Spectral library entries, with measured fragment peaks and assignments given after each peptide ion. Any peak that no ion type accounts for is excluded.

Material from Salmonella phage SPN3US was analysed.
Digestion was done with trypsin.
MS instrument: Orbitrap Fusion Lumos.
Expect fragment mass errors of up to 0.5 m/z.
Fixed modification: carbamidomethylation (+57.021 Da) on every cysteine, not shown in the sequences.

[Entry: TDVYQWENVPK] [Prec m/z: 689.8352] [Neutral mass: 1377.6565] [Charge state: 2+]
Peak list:
mass_to_charge:129.1; relInt:284; label:y1-H2O
mass_to_charge:136.1; relInt:340; label:immonium Y
mass_to_charge:147.2; relInt:218; label:y1
mass_to_charge:159.1; relInt:84; label:immonium W
mass_to_charge:189.1; relInt:197; label:a2
mass_to_charge:217.1; relInt:759; label:b2
mass_to_charge:226.2; relInt:188; label:y2-H2O
mass_to_charge:244.2; relInt:1000; label:y2
mass_to_charge:288.2; relInt:109; label:a3
mass_to_charge:298.2; relInt:110; label:b3-H2O
mass_to_charge:316.2; relInt:583; label:b3
mass_to_charge:343.3; relInt:191; label:y3
mass_to_charge:457.3; relInt:178; label:y4
mass_to_charge:479.2; relInt:96; label:b4
mass_to_charge:523.5; relInt:78; label:y8-H2O^2
mass_to_charge:586.4; relInt:155; label:y5
mass_to_charge:607.4; relInt:78; label:b5
mass_to_charge:680.8; relInt:161; label:parent-H2O^2
mass_to_charge:772.4; relInt:503; label:y6
mass_to_charge:882.5; relInt:140; label:y7-H2O
mass_to_charge:883.5; relInt:163; label:y7-NH3
mass_to_charge:900.5; relInt:334; label:y7
mass_to_charge:1063.5; relInt:345; label:y8
P(correct): 99%